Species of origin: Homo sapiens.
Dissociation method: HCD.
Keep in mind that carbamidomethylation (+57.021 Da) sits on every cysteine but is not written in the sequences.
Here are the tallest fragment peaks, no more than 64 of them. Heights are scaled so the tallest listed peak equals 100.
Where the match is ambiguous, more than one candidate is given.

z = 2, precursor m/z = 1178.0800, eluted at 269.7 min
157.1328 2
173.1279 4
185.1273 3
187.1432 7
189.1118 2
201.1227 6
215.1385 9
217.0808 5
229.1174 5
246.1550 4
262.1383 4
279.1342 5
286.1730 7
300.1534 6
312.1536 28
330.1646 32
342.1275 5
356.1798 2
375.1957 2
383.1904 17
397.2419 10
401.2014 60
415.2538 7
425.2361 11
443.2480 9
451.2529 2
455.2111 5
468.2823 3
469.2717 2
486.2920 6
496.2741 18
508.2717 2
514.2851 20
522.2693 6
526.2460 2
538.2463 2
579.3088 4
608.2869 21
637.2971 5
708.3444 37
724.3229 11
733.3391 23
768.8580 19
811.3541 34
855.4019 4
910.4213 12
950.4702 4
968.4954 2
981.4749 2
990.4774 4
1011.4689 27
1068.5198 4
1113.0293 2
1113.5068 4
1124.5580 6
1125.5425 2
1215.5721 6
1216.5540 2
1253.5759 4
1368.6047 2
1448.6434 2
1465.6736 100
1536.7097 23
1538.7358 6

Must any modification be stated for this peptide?
None to report.

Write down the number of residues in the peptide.
Residues: 21.

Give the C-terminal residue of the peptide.
Arginine, i.e. R.

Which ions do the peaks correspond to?
246.16 y2 +AR | 375.20 y3 +E | 522.27 y4 +F | 637.30 y5 +D | 724.32 y6 +S | 811.35 y7 +S | 910.42 y8 +V | 1011.47 y9 +T | 1124.56 y10 +I | 1465.67 y13 +PDE | 733.34 y13^2 | 1536.71 y14 +A | 768.86 y14^2 | 1448.64 y13-NH3 | 157.13 internal-IA-CO | 173.13 internal-TV-CO | 185.13 internal-IA | 187.14 internal-TI-CO | 201.12 internal-TV | 215.14 internal-TI | 217.08 internal-DT | 229.12 internal-ID | 286.17 internal-TIA | 312.15 internal-IDT-H2O | 330.16 internal-IDT | 342.13 internal-PDE | 401.20 internal-DTIA | 443.25 internal-IDTI | 455.21 internal-PDEI

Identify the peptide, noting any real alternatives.
FTKIDTIAPDEITVSSDFEAR
Confidence in the match: highly likely, 90%
Other possibilities: none in contention

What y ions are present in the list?
y2, y3, y4, y5, y6, y7, y8, y9, y10, y13 and y14.

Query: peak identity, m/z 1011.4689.
m/z 1011.4689, ion y9, the last 9 residues (TVSSDFEAR), charge 1+.

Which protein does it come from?
Ephrin type-A receptor 2 (EPHA2, P29317), residues 139 to 159.